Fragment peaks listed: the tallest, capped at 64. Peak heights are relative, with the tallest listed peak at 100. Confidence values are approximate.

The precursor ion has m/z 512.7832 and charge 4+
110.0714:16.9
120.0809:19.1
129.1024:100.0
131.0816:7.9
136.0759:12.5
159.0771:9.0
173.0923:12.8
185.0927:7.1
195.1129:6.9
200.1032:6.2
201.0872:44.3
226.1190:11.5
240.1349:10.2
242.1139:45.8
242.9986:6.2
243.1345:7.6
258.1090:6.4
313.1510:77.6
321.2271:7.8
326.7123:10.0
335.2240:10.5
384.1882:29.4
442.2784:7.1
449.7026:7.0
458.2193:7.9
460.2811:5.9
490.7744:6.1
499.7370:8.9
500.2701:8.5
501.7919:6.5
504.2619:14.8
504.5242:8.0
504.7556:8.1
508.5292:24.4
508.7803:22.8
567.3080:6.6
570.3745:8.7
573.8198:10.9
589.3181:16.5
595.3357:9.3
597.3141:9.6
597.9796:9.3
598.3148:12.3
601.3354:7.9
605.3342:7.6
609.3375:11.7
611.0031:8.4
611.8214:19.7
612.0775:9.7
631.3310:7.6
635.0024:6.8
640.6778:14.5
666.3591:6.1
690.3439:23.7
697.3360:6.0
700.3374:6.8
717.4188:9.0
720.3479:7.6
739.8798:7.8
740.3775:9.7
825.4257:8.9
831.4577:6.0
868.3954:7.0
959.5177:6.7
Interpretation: KKGQKVGEFSGANKEKLEA
Certainty: secure
Mods: none
Monoisotopic mass: 2047.1062 Da
Precursor mass error: -1.2 ppm
Bond coverage: 13 of 18
Species: Homo sapiens
Observed mass: 2047.104 Da
Stretches of unproven order: G3-Q4, G7-E8, K16-A19
Interpreted peaks:
y4	460.2811
y5	589.3181
y6	717.4188
y7	831.4577
y9	959.5177
y11²⁺	597.3141
y13²⁺	690.3439
y14²⁺	739.8798
y17³⁺	597.9796
y18³⁺	640.6778
b2²⁺	129.1024
b4	442.2784
b5	570.3745
b6²⁺	335.2240
b9²⁺	501.7919
b11²⁺	573.8198
b12²⁺	609.3375
b13²⁺	666.3591
y2-H2O	201.0872
b6-NH3²⁺	326.7123
precursor-NH3⁴⁺	508.5292
internal-LE	243.1345
internal-EKLE	500.2701
imm(F)	120.0809
precursor-NH3⁴⁺ M+1	508.7803
y17³⁺ M+1	598.3148
y14²⁺ M+1	740.3775

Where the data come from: Organisms in this study: Escherichia coli and Homo sapiens. Sample conditions: strain: A549; material: cells. Note that the peptides were measured with no protease digestion. MS/MS on Orbitrap Exploris 480, fragmentation by HCD.